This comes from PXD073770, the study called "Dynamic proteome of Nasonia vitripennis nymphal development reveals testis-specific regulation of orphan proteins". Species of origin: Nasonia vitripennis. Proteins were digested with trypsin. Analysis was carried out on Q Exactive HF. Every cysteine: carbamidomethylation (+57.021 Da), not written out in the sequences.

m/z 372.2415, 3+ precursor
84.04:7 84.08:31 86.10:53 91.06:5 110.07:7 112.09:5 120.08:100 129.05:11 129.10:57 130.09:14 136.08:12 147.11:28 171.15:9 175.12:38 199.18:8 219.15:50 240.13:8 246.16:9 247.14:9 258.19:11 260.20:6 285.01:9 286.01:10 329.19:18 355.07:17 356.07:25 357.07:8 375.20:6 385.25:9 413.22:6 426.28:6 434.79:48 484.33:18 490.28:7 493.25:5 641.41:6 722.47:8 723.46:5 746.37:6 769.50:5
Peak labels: 147.11 (y1), 641.41 (y5), 769.50 (y6), 385.25 (y6++), 434.79 (y7++), 484.33 (y8++), 247.14 (b2), 129.10 (y1-H2O), 130.09 (y1-NH3), 426.28 (y7-NH3++), 219.15 (a2), 84.04 (imm Q-NH3), 84.08 (imm K-NH3), 86.10 (imm L/I), 112.09 (imm R-NH3), 120.08 (imm F)
What it could be: {"FVVKRPIQK": "almost certain"}
Calculated mass: 1113.7022 Da
Precursor mass error: +0.4 ppm
Bond coverage: 5 of 8
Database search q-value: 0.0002
Protein match: 40S ribosomal protein S6 (100118087, A0A7M7G153)
Protein's organism: Nasonia vitripennis
Stretches of unproven order: R5-Q8